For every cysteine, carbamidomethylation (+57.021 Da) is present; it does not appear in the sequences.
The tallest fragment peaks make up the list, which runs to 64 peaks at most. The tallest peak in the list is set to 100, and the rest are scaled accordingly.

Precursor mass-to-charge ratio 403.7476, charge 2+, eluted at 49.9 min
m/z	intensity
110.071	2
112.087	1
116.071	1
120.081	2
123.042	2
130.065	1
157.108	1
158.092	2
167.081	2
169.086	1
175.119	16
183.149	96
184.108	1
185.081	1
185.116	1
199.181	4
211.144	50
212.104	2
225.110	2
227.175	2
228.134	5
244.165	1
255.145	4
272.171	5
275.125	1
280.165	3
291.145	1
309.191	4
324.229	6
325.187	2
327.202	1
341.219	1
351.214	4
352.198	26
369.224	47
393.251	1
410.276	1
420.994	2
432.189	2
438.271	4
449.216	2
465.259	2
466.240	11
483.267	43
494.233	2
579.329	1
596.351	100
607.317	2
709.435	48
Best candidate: IPLPPNR (uncertain, 45%); alternatively PILPPNR (outside chance, 10%); alternatively something else (uncertain, 45%)
Neutral mass: 805.481 Da
Fragment matches (first sequence): y1+ = 175.119, y4+ = 483.267, y5+ = 596.351, b2+ = 211.144, b3+ = 324.229, y1-H2O+ = 157.108, y1-NH3+ = 158.092, y4-H2O+ = 465.259, y4-NH3+ = 466.240, y5-NH3+ = 579.329, a2+ = 183.149, internal-PN-CO = 184.108, internal-PN = 212.104, R-NH3 immonium = 112.087

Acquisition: Proteolysis was carried out with trypsin. Recorded with HCD fragmentation (instrument: Q Exactive HF).